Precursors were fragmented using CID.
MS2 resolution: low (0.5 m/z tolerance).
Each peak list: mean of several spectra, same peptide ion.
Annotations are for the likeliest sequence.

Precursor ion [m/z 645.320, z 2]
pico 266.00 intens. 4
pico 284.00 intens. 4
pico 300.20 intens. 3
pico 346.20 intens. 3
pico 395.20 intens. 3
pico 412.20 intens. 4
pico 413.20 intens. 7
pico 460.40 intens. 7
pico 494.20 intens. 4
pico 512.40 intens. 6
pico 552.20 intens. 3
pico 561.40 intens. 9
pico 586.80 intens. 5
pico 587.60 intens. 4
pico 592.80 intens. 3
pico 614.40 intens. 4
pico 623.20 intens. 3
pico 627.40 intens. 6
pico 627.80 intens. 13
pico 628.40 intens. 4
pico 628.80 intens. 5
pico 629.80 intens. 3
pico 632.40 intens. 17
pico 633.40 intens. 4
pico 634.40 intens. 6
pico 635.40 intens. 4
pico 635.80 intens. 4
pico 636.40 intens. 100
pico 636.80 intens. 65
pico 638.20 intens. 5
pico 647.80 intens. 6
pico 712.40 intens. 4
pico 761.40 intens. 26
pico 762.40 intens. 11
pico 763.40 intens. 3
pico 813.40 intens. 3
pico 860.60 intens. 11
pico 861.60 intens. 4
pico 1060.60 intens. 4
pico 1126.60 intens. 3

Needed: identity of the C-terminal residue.
Residue: lysine (K).

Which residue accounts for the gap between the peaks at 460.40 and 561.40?
A difference of 101.00 is observed; it matches threonine (T), residue mass 101.05.

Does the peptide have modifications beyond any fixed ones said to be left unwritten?
Modifications to report: none.

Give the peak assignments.
mz,ion
346.20,y3
460.40,y4
561.40,y5
632.40,y6
761.40,y7
860.60,y8
1060.60,y10
614.40,y6-H2O
412.20,b4-H2O
413.20,b4-NH3
512.40,b5-NH3
712.40,b7-NH3
813.40,b8-NH3
1126.60,b11-NH3
636.40,precursor-H2O 2+
633.40,y6 M+1
762.40,y7 M+1
861.60,y8 M+1

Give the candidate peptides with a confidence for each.
- QTAEVEATNQAK | almost certain

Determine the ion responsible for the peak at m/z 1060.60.
m/z: 1060.60 | Ion: y10 | Description: the last 10 residues (AEVEATNQAK), charge 1+